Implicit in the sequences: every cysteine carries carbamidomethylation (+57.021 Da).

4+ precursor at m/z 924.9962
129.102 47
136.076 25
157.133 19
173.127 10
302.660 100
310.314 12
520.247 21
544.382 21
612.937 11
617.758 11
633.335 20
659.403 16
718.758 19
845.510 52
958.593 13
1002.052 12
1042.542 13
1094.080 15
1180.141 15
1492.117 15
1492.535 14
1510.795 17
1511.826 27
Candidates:
#1 [-17.0265]-QASHLLKYDSTLGIFDADVKPVGDNAISVDGKVIK [tentative]
Precursor neutral mass: 3695.956 Da
Explained peaks: 544.382 (y5) | 659.403 (y6) | 845.510 (y8) | 958.593 (y9) | 1511.826 (y15) | 1094.080 (y21^2+) | 520.247 (b5) | 633.335 (b6) | 1510.795 (b14) | 129.102 (y1-H2O) | 136.076 (immonium Y)

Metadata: Species: Brachypodium distachyon. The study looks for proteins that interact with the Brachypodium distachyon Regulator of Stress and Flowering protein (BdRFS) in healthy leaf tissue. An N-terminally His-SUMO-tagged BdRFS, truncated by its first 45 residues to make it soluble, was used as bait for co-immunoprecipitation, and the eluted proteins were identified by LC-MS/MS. Experimental condition: material: leaf; health: healthy; extract: co-immunoprecipitation eluate, in-gel trypsin digest. The protease used was trypsin. MS/MS on Q Exactive HF, fragmentation by HCD.